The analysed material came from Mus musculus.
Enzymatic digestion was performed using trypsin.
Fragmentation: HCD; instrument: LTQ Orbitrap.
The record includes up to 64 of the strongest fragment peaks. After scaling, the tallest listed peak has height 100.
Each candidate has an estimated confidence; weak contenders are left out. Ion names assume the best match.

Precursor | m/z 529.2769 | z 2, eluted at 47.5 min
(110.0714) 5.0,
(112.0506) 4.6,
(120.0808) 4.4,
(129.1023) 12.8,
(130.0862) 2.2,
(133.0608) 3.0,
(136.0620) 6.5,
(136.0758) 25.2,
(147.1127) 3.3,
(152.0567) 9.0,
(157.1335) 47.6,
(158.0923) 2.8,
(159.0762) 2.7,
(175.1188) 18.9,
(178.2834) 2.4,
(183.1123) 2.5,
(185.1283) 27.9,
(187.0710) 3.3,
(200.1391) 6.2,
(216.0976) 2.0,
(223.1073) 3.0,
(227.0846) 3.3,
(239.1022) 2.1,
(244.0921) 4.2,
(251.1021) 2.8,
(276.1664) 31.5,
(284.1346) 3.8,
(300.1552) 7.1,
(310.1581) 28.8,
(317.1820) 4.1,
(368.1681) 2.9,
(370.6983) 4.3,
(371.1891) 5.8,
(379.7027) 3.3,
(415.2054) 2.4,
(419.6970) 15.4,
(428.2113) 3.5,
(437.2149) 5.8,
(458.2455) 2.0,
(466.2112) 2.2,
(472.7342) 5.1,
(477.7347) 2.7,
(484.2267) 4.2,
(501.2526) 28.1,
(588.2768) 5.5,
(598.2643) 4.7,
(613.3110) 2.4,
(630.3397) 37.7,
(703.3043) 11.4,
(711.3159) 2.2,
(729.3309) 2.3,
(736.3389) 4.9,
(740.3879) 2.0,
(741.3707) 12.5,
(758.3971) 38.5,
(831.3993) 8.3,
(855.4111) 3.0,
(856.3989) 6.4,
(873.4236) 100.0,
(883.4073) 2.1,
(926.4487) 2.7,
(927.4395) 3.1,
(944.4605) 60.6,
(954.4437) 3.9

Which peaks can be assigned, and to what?
mz,ion
157.13,a2
158.09,y1-NH3
159.08,int. AD-CO
175.12,y1
185.13,b2
187.07,int. AD
216.10,int. DQ-CO
244.09,int. DQ
276.17,y2
300.16,b3
370.70,y4-H2O 2+
371.19,y4-NH3 2+
379.70,y4 2+
428.21,b4
437.21,y5 2+
472.73,y6 2+
598.26,int. DQK[+226.0776]
613.31,y3-NH3
630.34,y3
740.39,y4-H2O
741.37,y4-NH3
758.40,y4
855.41,y5-H2O
856.40,y5-NH3
873.42,y5
926.45,y6-H2O
927.44,y6-NH3
944.46,y6

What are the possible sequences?
  LADQK[+226.0776]TR - highly likely

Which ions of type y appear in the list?
y1, y2, y3, y4, y5 and y6.

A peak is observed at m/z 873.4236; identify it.
The peak at m/z 873.4236 comes from y5, that is, the last 5 residues (DQKTR), charge 1+.

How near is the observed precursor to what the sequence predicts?
The error is +0.6 ppm, given a calculated m/z of 529.2766.

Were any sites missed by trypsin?
Zero missed sites.